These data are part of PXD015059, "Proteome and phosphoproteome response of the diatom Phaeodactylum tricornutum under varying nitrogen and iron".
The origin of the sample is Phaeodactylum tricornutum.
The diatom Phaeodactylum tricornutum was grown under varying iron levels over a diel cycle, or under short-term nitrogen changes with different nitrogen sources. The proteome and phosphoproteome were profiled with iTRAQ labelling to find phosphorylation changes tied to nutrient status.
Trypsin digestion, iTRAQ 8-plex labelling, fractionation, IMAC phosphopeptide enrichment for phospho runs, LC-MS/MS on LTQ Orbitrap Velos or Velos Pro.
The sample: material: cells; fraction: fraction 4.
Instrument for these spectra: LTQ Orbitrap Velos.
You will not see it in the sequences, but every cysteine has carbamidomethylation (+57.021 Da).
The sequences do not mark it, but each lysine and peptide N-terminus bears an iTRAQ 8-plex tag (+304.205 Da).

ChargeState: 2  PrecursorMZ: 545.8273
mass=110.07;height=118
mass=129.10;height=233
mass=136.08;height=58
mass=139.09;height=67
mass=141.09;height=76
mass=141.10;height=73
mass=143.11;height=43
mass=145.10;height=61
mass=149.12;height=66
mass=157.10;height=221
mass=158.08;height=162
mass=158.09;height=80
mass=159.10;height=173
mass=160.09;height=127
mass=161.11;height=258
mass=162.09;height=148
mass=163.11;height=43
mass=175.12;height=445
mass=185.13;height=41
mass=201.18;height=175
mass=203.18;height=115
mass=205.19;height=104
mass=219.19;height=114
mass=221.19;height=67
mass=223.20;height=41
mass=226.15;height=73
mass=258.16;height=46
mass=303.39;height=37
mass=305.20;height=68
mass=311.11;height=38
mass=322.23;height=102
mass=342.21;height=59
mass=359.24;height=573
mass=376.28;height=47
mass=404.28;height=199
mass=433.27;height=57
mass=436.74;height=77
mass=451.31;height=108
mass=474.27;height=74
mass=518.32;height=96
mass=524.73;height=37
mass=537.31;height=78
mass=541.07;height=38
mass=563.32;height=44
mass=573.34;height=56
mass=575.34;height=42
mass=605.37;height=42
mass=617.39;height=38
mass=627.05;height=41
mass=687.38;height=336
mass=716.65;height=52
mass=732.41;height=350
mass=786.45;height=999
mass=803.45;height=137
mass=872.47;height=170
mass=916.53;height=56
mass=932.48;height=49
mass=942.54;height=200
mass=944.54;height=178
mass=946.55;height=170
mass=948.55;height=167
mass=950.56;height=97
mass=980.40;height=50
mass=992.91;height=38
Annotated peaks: [(158.09, "y(1)-NH3"), (175.12, "y(1)"), (185.13, "int AI"), (342.21, "y(3)-NH3"), (359.24, "y(3)"), (376.28, "a(1)"), (404.28, "b(1)"), (474.27, "y(4)"), (518.32, "b(2)"), (537.31, "prec-NH3^2"), (573.34, "y(5)"), (617.39, "b(3)"), (687.38, "y(6)"), (732.41, "b(4)"), (803.45, "b(5)"), (916.53, "b(6)")]
Plausible peptides:
  VNVDAIR (0.99)
PTMs: only the fixed ones
Chemical formula: C40[13C]7H83N14[15N]O14
Calculated mass: 1089.6449 Da
Precursor error: -4.5 ppm
Matched intensity: 32%
Cleavages seen: 6 of 6
Precursor neutral mass: 1089.640 Da
Stretches of unproven order: none